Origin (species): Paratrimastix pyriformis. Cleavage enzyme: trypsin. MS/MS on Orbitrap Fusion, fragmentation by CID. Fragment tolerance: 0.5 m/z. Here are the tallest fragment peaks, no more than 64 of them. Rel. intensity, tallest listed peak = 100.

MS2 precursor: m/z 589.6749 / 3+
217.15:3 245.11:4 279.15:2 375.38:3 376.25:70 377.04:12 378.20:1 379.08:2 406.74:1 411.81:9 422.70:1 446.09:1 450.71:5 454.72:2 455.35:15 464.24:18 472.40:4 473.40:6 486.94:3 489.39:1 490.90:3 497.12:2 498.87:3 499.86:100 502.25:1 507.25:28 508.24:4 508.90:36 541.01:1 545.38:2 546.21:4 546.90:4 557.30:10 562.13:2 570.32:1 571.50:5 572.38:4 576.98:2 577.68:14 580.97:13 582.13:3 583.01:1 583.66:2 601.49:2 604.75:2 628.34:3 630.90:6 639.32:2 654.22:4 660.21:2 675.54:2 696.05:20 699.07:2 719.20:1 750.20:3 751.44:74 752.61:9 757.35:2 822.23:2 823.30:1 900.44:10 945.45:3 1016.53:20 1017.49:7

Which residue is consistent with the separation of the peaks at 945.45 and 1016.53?
For a gap of 71.08, the match is alanine (A), with residue mass 71.04.

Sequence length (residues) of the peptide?
12 residues.

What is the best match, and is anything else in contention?
(tmt)-TLLAESTAPFMK(tmt)
Estimated confidence: very high, 99%

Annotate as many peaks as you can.
- y1, 376.25
- y5++, 411.81
- b7-H2O++, 464.24
- b7++, 473.40
- b8-H2O++, 499.86
- y2, 507.25
- y2 isotope, 508.24
- b8++, 508.90
- b3 or b9++, 557.30
- b4, 628.34
- b10++, 630.90
- y4, 751.44
- y4 isotope, 752.61
- b7, 945.45
- b8, 1016.53
- b8 isotope, 1017.49

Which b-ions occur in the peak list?
b4, b7, b8 and b10.

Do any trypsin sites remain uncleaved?
Count: 0.